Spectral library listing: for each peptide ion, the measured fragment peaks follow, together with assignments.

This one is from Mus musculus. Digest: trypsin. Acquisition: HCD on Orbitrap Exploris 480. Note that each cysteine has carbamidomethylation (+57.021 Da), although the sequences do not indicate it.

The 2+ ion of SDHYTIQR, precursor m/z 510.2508
110.071 | 42 [imm H]
129.102 | 44
131.118 | 8
147.113 | 11
173.129 | 100
175.120 | 19 [y1]
201.124 | 28
215.139 | 7
223.108 | 12
240.098 | 7
240.134 | 9
258.145 | 9
262.151 | 9
301.131 | 7
322.116 | 15 [b3-H2O]
322.188 | 29
340.126 | 29 [b3]
385.689 | 12
409.221 | 50 [y6++]
416.265 | 7 [y3]
466.736 | 7 [y7++]
494.607 | 8
494.775 | 8
494.944 | 7
501.246 | 27 [precursor-H2O++]
501.753 | 45
517.309 | 41 [y4]
618.320 | 9
619.307 | 21
635.314 | 35
680.374 | 65 [y5]
691.359 | 7
718.375 | 11
746.381 | 16
763.408 | 9
770.367 | 12
779.366 | 6
817.432 | 9 [y6]
819.421 | 75
906.412 | 6
Match confidence: confident, 99%

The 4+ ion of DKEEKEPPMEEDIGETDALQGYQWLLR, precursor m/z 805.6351
110.071 | 7
136.076 | 32 [imm Y]
159.092 | 9 [imm W]
175.119 | 15 [y1]
235.144 | 35
242.150 | 7 [internal LQ]
263.139 | 15
288.203 | 13 [y2]
320.161 | 8
401.287 | 8 [y3]
587.368 | 17 [y4]
671.008 | 63
715.432 | 18 [y5]
729.308 | 14 [b12++]
759.358 | 13 [b6]
777.410 | 9
785.848 | 19 [b13++]
814.364 | 11 [b14++]
852.415 | 10
878.495 | 13 [y6]
878.889 | 16 [b15++]
934.454 | 7
935.512 | 73 [y7]
957.482 | 23
962.460 | 9
986.924 | 28 [b17++]
1006.006 | 100
1013.457 | 7
1022.442 | 34 [b18++]
1046.549 | 12 [y8-NH3]
1049.529 | 10
1063.569 | 39 [y8]
1066.552 | 8
1071.469 | 10
1078.038 | 62
1078.987 | 13 [b19++]
1159.579 | 10
1160.061 | 9
1218.561 | 9
1404.636 | 9
Match confidence: confident, 99%

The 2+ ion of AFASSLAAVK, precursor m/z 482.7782
110.071 | 15
120.081 | 100 [imm F]
129.102 | 27 [y1-H2O]
130.086 | 12 [y1-NH3]
136.076 | 11
147.113 | 28 [y1]
169.134 | 8
173.129 | 12 [internal SL-CO]
175.119 | 11
185.165 | 13
187.145 | 5
191.118 | 85 [a2]
193.098 | 8
197.129 | 9
201.123 | 9 [internal SL]
215.140 | 7
217.138 | 12
219.113 | 44 [b2]
221.129 | 15
234.122 | 10
244.166 | 7
246.181 | 5 [y2]
260.196 | 16
290.150 | 5 [b3]
317.219 | 5 [y3]
388.257 | 7 [y4]
391.203 | 13
430.232 | 7
501.266 | 6
553.276 | 8
588.374 | 12 [y6]
604.312 | 8
675.404 | 34 [y7]
702.409 | 8
705.361 | 9
746.441 | 75 [y8]
753.388 | 24
831.470 | 6
835.456 | 6
866.436 | 6
Match confidence: confident, 99%

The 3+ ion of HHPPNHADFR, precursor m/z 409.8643
110.071 | 100 [imm H]
112.087 | 9 [imm R-NH3]
115.087 | 13
129.102 | 24
136.076 | 12
158.093 | 9 [y1-NH3]
175.119 | 36 [y1]
247.132 | 9 [a2]
258.099 | 24
275.126 | 30 [b2]
315.179 | 9
322.187 | 41 [y2]
349.204 | 13
384.710 | 9
385.260 | 11
388.470 | 30
388.719 | 22
391.223 | 9
399.233 | 9
399.485 | 9
402.731 | 9
405.983 | 17
406.234 | 16
428.707 | 9 [y7++]
454.927 | 11
460.932 | 42
473.267 | 14
477.233 | 32 [y8++]
478.256 | 11
479.280 | 17
488.611 | 12
494.619 | 16
508.249 | 11 [y4]
521.585 | 9
531.629 | 88
533.790 | 18
534.294 | 28
536.301 | 13
632.279 | 14 [internal PPNHAD]
856.414 | 10 [y7]
Match confidence: confident, 99%